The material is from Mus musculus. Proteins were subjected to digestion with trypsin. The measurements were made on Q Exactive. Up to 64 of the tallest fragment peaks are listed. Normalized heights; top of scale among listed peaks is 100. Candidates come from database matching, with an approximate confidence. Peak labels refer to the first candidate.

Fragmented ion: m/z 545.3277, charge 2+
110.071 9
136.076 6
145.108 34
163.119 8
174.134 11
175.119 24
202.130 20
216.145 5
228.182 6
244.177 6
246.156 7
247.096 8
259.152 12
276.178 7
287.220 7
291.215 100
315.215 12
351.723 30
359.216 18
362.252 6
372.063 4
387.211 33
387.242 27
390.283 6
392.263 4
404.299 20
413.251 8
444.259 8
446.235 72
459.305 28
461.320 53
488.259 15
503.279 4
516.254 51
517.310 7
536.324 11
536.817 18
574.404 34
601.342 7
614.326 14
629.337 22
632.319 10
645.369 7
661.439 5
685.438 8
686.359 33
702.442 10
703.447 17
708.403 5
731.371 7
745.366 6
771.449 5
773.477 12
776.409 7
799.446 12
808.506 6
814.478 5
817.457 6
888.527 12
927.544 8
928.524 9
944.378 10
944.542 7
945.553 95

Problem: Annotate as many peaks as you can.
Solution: [(291.215, "y1"), (404.299, "y2"), (461.320, "y3"), (574.404, "y4"), (703.447, "y5"), (888.527, "y7"), (202.130, "b1"), (259.152, "b2"), (387.211, "b3"), (516.254, "b4"), (629.337, "b5"), (686.359, "b6"), (799.446, "b7"), (685.438, "y5-H2O"), (814.478, "y6-NH3"), (174.134, "a1"), (359.216, "a3"), (488.259, "a4"), (601.342, "a5"), (771.449, "a7"), (536.324, "precursor-H2O 2+"), (536.817, "precursor-NH3 2+"), (145.108, "whole tag")]

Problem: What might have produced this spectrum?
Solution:
1) [iTRAQ4plex]-GGQELGLK[iTRAQ4plex] - 99%

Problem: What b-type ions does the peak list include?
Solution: b1, b2, b3, b4, b5, b6 and b7.

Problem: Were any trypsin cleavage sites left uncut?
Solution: No site was missed.

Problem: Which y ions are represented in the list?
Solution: y1, y2, y3, y4, y5 and y7.